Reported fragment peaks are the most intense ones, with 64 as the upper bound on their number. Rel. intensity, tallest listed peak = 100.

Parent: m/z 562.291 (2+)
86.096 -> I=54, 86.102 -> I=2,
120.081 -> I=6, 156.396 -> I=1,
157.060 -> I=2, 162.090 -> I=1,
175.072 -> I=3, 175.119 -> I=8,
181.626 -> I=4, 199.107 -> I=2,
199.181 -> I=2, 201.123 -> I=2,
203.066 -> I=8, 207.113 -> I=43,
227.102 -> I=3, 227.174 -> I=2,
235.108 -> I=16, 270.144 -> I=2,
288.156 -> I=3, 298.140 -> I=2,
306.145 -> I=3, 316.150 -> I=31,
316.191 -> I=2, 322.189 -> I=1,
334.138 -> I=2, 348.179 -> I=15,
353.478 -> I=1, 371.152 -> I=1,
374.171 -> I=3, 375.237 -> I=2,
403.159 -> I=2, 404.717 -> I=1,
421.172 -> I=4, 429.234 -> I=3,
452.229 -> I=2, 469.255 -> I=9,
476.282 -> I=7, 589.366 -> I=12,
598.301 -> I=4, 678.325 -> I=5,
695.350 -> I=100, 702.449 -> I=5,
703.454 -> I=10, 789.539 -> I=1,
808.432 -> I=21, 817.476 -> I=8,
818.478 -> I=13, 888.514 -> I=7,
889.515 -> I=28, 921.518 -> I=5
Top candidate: SDILPEFFR (confident, 99%)
Mods: none | Theoretical neutral mass: 1122.5710 Da | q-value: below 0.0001 | Observed mass: 1122.567 Da
Peaks accounted for:
imm L/I	86.096
imm F	120.081
a(2)	175.072
y(1)	175.119
int. PE-CO	199.107
int. IL-CO	199.181
b(2)	203.066
int. PE	227.102
int. IL	227.174
a(3)	288.156
b(3)-H2O	298.140
b(3)	316.150
y(2)	322.189
y(5)²⁺	348.179
int. PEF	374.171
y(6)²⁺	404.717
b(4)	429.234
y(3)-NH3	452.229
y(3)	469.255
y(4)	598.301
y(5)-NH3	678.325
y(5)	695.350
y(6)	808.432
y(7)	921.518
Probably co-isolated: SFADIITSIR [z=2] - b(2) 235.108, b(3) 306.145, y(3) 375.237, b(4) 421.172, y(4) 476.282, y(5) 589.366, y(6) 702.449, y(7) 817.476, y(8) 888.514

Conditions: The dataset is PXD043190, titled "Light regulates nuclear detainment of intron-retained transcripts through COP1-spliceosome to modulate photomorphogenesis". The sample was obtained from Arabidopsis thaliana. Sample conditions: genotype: DCS1 overexpression (YFP tag); treatment: immunoprecipitation bait DCS1 (YFP tag). Peptides were produced with trypsin as the protease. The instrument in this experiment was Orbitrap Fusion; ions were fragmented by HCD.